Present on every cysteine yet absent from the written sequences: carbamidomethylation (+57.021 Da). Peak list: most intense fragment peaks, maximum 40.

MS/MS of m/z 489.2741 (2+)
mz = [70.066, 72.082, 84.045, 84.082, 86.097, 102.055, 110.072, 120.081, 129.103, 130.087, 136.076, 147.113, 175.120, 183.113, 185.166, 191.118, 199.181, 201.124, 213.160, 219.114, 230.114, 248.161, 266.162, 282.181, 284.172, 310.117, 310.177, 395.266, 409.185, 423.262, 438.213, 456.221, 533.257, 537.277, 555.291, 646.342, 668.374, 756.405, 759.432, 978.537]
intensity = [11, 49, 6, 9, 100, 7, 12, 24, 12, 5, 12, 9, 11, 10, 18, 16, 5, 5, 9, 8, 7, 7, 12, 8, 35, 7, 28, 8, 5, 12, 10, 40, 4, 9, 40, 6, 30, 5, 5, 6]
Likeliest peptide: (pyro)-QVVLVGDHK, 99%
PTMs: cyclisation to pyroglutamate on the N-terminus; Formula: C44H72N12O13; Theoretical neutral mass: 976.5342 Da; Mass error: -0.5 ppm; Share of listed intensity explained: 78%; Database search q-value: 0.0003; Protein: Upf1 domain-containing protein (SMACR_07821, A0A8S8ZTA6); Taxon: Sordaria macrospora; Stretches of unproven order: Q1-V3, G6-D7
Fragment assignments: imm(L/I) = 86.097, imm(V) = 72.082, y(4) = 456.221, y(5) = 555.291, y(2) = 284.172, y(6) = 668.374, b(3) = 310.177, VL-CO internal = 185.166, b(4) = 423.262, y(1)-H2O = 129.103, imm(H) = 110.072, y(2)-H2O = 266.162, a(2) = 183.113, y(4)-H2O = 438.213, y(1) = 147.113, VL internal = 213.160, y(5)-H2O = 537.277, imm(K-NH3) = 84.082, a(4) = 395.266, a(3) = 282.181, GDH internal = 310.117, a(1) = 84.045, VGDH internal = 409.185, y(1)-NH3 = 130.087

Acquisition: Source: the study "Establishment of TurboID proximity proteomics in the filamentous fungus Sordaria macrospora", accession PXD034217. The specimen is from Sordaria macrospora. Experimental condition: material: mycelium; medium: Sordaria Westergaard's medium with 50 nM biotin and 40 mg/L arginine; time: 4 days growth; treatment: biotin boost 10 µM, 30 min; extract: biotin affinity purification (Strep-Tactin). The protein sample was treated with trypsin for digestion. The spectra were recorded on Q Exactive HF. Peaks come from MaxQuant's processed lists, in which most multiply charged fragments are given as 1+.